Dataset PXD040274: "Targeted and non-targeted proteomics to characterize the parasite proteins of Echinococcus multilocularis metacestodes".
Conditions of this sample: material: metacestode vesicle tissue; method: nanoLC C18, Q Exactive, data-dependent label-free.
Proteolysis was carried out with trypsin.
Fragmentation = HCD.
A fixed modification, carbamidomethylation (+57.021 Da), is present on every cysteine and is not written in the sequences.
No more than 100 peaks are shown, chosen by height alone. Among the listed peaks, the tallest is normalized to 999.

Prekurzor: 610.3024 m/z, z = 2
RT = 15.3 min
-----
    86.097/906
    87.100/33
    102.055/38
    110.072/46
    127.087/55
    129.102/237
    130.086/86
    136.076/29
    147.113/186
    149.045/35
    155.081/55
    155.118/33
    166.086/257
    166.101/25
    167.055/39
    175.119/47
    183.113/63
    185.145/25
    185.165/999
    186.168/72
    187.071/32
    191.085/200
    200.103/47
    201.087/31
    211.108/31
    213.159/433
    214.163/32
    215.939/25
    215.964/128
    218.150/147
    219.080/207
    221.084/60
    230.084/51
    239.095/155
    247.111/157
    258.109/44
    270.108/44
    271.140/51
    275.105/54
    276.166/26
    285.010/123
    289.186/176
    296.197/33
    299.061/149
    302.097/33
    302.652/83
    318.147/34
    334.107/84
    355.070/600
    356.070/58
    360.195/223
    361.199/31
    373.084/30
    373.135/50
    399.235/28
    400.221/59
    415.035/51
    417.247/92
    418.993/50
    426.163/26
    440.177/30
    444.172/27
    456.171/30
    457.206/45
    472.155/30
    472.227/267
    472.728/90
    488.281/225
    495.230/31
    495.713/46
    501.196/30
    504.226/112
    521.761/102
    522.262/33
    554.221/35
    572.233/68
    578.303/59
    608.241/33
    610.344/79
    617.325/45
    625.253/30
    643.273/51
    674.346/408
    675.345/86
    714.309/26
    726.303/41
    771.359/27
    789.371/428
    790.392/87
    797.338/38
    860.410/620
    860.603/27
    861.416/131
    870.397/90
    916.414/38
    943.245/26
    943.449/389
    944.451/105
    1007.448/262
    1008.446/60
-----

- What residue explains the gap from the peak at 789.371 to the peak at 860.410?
  A gap of 71.039 fits alanine (A), residue mass 71.037.

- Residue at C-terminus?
  Lysine [K].

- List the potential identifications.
  IVM[+15.9949]ADGEAQAAK
Confidence: 99%
Alternatives: n/a

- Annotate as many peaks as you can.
  y1 (147.113); y2 (218.150); y3 (289.186); y4 (417.247); y5 (488.281); y6 (617.325); y7 (674.346); y8 (789.371); y9 (860.410); y10 (1007.448); y10++ (504.226); b2 (213.159); b3 (360.195); y1-H2O (129.102); y1-NH3 (130.086); y4-H2O (399.235); y4-NH3 (400.221); y8-H2O (771.359); y10-CH4SO (943.449); y10-CH4SO++ (472.227); y10-NH3++ (495.713); b3-CH4SO (296.197); b7-H2O (714.309); a2 (185.165); p-CH4SO++ (578.303); internal AD (187.071); internal M[+15.9949]A-CO (191.085); internal AQ (200.103); internal EA (201.087); internal M[+15.9949]A (219.080); internal VM[+15.9949] (247.111); internal GEA (258.109); internal AQA (271.140); internal DGE (302.097); internal VM[+15.9949]A (318.147); internal M[+15.9949]AD (334.107); internal ADGE (373.135); immonium L/I (86.097); immonium E (102.055); immonium L/I isotope (87.100); a2 isotope (186.168); b2 isotope (214.163); b3 isotope (361.199); y10-CH4SO++ isotope (472.728); y7 isotope (675.345); y9 isotope (861.416); y10-CH4SO isotope (944.451); y10 isotope (1008.446)

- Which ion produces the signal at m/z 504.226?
  The peak at m/z 504.226 comes from y10++, that is, the last 10 residues (MADGEAQAAK), charge 2+.

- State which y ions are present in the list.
  y1, y2, y3, y4, y5, y6, y7, y8, y9 and y10.

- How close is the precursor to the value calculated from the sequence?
  With a calculated m/z of 610.3030, the error comes to -1.0 ppm.

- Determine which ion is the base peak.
  The peak at m/z 185.165 comes from a2, that is, the first 2 residues (IV), charge 1+, minus CO.